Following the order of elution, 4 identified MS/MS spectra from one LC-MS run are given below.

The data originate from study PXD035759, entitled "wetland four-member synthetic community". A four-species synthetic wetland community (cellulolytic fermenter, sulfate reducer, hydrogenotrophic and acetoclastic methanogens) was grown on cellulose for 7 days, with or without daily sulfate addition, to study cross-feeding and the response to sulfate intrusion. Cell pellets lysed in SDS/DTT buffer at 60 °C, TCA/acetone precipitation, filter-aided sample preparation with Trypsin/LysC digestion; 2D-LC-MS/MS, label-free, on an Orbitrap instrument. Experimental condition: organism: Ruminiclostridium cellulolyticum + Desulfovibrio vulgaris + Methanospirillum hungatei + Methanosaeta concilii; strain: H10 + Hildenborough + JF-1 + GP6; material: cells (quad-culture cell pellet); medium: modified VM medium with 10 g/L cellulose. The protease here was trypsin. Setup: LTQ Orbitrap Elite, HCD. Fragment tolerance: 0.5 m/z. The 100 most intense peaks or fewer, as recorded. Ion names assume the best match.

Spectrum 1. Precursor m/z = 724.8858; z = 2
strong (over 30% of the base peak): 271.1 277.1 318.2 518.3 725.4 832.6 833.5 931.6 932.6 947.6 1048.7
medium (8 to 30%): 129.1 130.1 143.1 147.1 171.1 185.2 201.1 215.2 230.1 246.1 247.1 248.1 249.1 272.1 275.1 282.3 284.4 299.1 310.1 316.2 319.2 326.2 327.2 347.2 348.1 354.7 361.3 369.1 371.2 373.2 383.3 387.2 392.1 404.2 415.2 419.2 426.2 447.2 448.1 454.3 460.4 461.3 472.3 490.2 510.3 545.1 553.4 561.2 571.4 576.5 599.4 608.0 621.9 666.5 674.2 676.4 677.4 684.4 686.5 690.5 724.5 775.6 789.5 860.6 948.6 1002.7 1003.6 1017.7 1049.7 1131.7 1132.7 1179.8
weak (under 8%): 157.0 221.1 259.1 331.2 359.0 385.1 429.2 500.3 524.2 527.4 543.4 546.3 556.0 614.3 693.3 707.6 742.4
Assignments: y1 +K (147.1) | y2 +T (248.1) | y3 +L (361.3) | y4 +V (460.4) | y6 +TD (676.4) | y7 +V (775.6) | y8 +G (832.6) | y9 +V (931.6) | y10 +A (1002.7) | y11 +E (1131.7) | b2 +AV (171.1) | b3 +M[Oxidation] (318.2) | b4 +E (447.2) | b5 +A (518.3) | b4-18 (429.2) | b5-18 (500.3) | b6-18 (599.4) | a2 (143.1) | a4 (419.2) | a5 (490.2) | y8 iso1 (833.5) | y9 iso1 (932.6)
Best candidate: AVM[Oxidation]EAVGVTDVLTK (almost certain, 99%)
Calculated monoisotopic mass: 1447.7592 Da; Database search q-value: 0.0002; Neutral mass: 1447.757 Da

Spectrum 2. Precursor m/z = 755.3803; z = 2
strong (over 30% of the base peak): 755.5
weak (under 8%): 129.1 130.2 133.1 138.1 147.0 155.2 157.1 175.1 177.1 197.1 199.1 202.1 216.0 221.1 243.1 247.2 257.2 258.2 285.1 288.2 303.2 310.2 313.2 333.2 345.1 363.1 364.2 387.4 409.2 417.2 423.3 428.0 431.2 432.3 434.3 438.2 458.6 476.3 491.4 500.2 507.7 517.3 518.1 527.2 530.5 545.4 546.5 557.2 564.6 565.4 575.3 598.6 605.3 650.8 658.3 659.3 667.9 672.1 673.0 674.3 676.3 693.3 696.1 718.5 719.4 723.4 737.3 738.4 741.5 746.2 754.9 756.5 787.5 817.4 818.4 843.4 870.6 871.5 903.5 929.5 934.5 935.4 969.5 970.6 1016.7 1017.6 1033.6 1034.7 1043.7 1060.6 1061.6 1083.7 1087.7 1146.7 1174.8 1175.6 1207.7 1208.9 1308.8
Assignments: y3 +SVK (333.2) | y4 +T (434.3) | y5 +G (491.4) | y6 +N (605.3) | y7 +L (718.5) | y8 +V (817.4) | y10 +NE (1060.6) | y11 +F (1207.7) | y12 +T (1308.8) | b2 +SN (202.1) | b3 +T (303.2) | b6 +FNE (693.3) | y1-18 (129.1) | b3-18 (285.1) | b4-18 (432.3) | b6-17 (676.3) | y7 iso1 (719.4) | y10 iso1 (1061.6) | y11 iso1 (1208.9)
Best candidate: SNTFNEVLNGTSVK (almost certain, 99%)
Calculated monoisotopic mass: 1508.7471 Da; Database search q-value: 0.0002; Neutral mass: 1508.746 Da

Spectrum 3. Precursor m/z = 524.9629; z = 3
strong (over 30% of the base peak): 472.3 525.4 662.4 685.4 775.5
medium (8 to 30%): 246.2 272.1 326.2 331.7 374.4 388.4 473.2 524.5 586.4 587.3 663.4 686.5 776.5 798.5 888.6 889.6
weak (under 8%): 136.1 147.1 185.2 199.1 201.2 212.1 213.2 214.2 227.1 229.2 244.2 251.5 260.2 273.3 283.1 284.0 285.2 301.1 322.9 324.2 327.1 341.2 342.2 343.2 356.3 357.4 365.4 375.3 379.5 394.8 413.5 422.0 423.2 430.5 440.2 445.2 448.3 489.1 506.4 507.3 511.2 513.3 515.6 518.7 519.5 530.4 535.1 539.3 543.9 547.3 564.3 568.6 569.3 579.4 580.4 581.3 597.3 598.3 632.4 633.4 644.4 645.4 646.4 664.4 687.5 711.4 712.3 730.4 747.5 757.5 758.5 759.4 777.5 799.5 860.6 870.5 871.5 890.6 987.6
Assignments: y1 +K (147.1) | y2 +V (246.2) | y4 +PE (472.3) | y5 +N (586.4) | y6 +V (685.4) | y6^2+ (343.2) | y7 +I (798.5) | b2 +QR (285.2) | b3 +Y (448.3) | b4 +V (547.3) | b5 +D (662.4) | b5^2+ (331.7) | b6 +L (775.5) | b6^2+ (388.4) | b7 +I (888.6) | b8 +V (987.6) | b5-18 (644.4) | b5-18^2+ (322.9) | a6 (747.5) | imm Y (136.1) | y4 iso1 (473.2) | y5 iso1 (587.3) | b5 iso1 (663.4) | y6 iso1 (686.5) | b6 iso1 (776.5) | y7 iso1 (799.5) | b7 iso1 (889.6)
Best candidate: QRYVDLIVNPEVK (almost certain, 99%)
Calculated monoisotopic mass: 1571.8671 Da; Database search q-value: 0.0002; Neutral mass: 1571.867 Da

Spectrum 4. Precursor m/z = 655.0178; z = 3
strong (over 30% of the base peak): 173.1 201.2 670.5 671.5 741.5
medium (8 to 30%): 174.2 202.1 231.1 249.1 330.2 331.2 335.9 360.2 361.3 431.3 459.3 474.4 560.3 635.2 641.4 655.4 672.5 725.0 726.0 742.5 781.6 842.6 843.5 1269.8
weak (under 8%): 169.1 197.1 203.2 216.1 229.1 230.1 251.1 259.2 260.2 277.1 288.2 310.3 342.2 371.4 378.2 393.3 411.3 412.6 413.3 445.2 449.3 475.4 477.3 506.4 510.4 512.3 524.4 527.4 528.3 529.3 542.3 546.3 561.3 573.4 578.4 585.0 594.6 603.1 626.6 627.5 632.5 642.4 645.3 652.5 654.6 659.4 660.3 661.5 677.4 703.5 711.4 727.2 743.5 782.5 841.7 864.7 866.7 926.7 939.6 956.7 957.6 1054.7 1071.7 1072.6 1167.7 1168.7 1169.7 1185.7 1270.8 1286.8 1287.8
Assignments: y2 +LK (260.2) | y3 +T (361.3) | y4 +L (474.4) | y5 +V (573.4) | y6 +P (670.5) | y6^2+ (335.9) | y7 +A (741.5) | y8 +T (842.6) | y9 +N (956.7) | y10 +D (1071.7) | y11 +N (1185.7) | y12 +T (1286.8) | b2 +TV (201.2) | b3 +E (330.2) | b4 +F (477.3) | b5 +T (578.4) | b6 +V (677.4) | y6-18 (652.5) | y12-17 (1269.8) | b4-18 (459.3) | b5-18 (560.3) | b6-18 (659.4) | a2 (173.1) | y4 iso1 (475.4) | y6 iso1 (671.5) | y7 iso1 (742.5) | y8 iso1 (843.5) | y10 iso1 (1072.6) | y12-17 iso1 (1270.8)
Best candidate: TVEFTVTNDNTAPVLTLK (almost certain, 99%)
Calculated monoisotopic mass: 1962.0310 Da; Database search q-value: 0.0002; Neutral mass: 1962.032 Da